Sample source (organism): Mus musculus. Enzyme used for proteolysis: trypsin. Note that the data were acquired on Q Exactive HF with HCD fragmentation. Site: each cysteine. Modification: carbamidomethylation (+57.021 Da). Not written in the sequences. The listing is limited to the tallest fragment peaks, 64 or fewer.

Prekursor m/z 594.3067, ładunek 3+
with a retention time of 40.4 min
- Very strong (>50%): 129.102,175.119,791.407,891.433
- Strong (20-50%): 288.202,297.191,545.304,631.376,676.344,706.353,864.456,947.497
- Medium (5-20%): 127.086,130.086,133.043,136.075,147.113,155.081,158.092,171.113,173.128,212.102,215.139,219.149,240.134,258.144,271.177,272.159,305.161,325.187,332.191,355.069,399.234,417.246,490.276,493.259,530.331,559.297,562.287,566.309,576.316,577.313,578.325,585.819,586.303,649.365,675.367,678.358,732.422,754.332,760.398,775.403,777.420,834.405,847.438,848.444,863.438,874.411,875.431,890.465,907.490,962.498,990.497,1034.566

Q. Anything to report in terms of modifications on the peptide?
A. No modifications to list.

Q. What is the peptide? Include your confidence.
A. YRAVSEQGVCTLEIR
Match confidence: high

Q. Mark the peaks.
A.
Imm-C(cam)	133.043
Imm-Y	136.075
y1-NH3+	158.092
int(AV)	171.113
y1+	175.119
int(TL)	215.139
int(AVS-H2O)	240.134
int(AVS)	258.144
y2-NH3+	271.177
y2+	288.202
y3-H2O+	399.234
y3+	417.246
b4+	490.276
y4+	530.331
b5-H2O+	559.297
b5+	577.313
y5+	631.376
a6+	678.358
b6+	706.353
y6+	791.407
b7+	834.405
a8+	863.438
b8-NH3+	874.411
y7+	890.465
b8+	891.433
y8+	947.497
a9+	962.498
b9+	990.497
Probable second peptide in the scan: GPGLSQAFVGQK [z=2] - y1+ 147.113, b2+ 155.081, b3+ 212.102, b4+ 325.187, y3+ 332.191, y5+ 578.325, y6+ 649.365, y7+ 777.420, y8+ 864.456, y10+ 1034.566